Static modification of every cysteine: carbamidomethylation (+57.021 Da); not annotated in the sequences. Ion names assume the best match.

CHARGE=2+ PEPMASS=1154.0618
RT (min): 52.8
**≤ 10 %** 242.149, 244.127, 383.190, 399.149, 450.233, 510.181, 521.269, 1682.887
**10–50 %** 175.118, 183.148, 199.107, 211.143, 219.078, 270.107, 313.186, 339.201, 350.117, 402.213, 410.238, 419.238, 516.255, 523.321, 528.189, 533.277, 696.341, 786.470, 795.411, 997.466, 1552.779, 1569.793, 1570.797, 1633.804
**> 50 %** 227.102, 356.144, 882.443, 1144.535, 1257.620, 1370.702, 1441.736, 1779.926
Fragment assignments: y1 +R 175.118; y3 +PF 419.238; y4 +N 533.277; y5 +Y 696.341; y6 +V 795.411; y7 +S 882.443; y8 +D 997.466; y9 +F 1144.535; y10 +I 1257.620; y11 +L 1370.702; y12 +A 1441.736; y13 +Q 1569.793; y14 +L 1682.887; y15 +P 1779.926; b3 +GDP 270.107; b4 +E 399.149; b5 +E 528.189; y3-NH3 402.213; y4-NH3 516.255; y13-NH3 1552.779; b5-H2O 510.181; int. PL-CO 183.148; int. PE-CO 199.107; int. PL 211.143; int. PE 227.102; int. LQ 242.149; int. LQA 313.186; int. PLQ 339.201; int. PEE 356.144; int. PLQA 410.238; int. PLQAL 523.321; y13 13C 1570.797
Proposed sequence: GDPEEPLQALIFDSVYNPFR
Confidence: 0.99
Mods: none
Chemical formula: C106H155N25O33
Error: -5.6 ppm
Cleavages seen: 16 of 19
Taxon: Flavobacterium johnsoniae
Precursor neutral mass: 2306.109 Da
Order not shown by the fragments: G1-P3, P18-F19

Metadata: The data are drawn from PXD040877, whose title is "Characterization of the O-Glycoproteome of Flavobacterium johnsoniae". This sample is of Flavobacterium johnsoniae UW101 origin. Recorded for this sample: strain: UW101; material: soluble fraction; extract: SDS-PAGE gel bands, trypsin digest. Proteins were subjected to digestion with trypsin. Measurements were performed with Orbitrap Fusion Lumos as the instrument.